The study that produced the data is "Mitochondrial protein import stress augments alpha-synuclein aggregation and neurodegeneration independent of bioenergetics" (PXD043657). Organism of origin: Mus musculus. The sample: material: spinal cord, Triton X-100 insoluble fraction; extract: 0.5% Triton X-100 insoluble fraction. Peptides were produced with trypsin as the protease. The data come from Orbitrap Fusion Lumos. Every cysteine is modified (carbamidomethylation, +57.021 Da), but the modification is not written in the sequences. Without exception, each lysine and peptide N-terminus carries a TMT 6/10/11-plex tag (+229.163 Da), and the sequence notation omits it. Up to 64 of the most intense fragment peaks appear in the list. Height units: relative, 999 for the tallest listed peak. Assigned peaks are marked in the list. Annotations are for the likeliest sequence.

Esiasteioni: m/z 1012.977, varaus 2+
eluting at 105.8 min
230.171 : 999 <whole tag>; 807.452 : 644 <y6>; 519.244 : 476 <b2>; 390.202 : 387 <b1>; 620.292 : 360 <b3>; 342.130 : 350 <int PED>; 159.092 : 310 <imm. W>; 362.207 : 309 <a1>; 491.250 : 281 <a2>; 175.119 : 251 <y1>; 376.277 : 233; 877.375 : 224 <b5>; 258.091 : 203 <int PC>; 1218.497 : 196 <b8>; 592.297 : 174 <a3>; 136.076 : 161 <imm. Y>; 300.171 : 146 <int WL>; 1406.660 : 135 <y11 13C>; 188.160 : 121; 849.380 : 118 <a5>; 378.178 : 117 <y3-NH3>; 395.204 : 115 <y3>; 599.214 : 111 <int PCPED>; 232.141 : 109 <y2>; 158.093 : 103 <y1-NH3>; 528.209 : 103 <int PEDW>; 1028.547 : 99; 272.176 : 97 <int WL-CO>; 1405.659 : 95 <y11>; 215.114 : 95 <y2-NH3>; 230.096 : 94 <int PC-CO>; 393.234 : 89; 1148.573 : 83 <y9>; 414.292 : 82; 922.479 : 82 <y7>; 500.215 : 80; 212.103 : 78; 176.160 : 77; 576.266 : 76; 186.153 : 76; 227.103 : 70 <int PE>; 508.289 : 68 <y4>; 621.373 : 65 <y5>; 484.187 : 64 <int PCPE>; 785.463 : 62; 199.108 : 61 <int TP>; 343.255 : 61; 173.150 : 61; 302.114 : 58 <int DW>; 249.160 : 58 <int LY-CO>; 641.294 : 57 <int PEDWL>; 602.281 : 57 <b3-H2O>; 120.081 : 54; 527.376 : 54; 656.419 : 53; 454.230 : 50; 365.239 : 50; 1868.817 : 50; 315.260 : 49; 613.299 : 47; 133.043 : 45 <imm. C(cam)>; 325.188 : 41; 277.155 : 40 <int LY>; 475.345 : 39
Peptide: CETPCPEDWLLYGR
Certainty: 99%
Calculated mass: 2023.9335 Da | Explained intensity: 82% | Protein: C-type lectin domain family 2 member L (Clec2l, P0C7M9) | Location: 93-106 | Organism: Mus musculus | Measured neutral mass: 2023.939 Da